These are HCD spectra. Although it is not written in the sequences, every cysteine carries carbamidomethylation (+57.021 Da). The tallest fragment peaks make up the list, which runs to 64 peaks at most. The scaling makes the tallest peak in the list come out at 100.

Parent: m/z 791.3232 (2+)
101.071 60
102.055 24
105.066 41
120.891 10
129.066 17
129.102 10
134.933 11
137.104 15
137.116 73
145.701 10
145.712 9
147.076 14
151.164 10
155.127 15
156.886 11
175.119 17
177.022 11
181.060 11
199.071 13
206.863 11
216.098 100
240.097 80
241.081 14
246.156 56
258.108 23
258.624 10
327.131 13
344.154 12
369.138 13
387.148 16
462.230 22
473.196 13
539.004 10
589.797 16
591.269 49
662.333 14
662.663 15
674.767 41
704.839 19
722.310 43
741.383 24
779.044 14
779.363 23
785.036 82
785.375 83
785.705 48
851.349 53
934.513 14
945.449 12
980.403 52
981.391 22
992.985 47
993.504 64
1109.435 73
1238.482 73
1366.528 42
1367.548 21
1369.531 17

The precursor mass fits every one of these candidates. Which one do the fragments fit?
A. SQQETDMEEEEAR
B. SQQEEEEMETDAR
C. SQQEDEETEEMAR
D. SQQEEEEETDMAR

B. A count of matched b and y ions gives 8 for A, 13 for B, 8 for C and 11 for D.

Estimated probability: 0.99
Peak annotations: 101.071 immonium Q, 102.055 immonium E, 175.119 y1, 199.071 b2-17, 216.098 b2, 246.156 y2, 327.131 b3-17, 344.154 b3, 369.138 int QEE-18, 387.148 int QEE, 462.230 y4, 473.196 b4, 591.269 y5, 674.767 y11-18^2, 722.310 y6, 851.349 y7, 980.403 y8, 1109.435 y9, 1238.482 y10, 1366.528 y11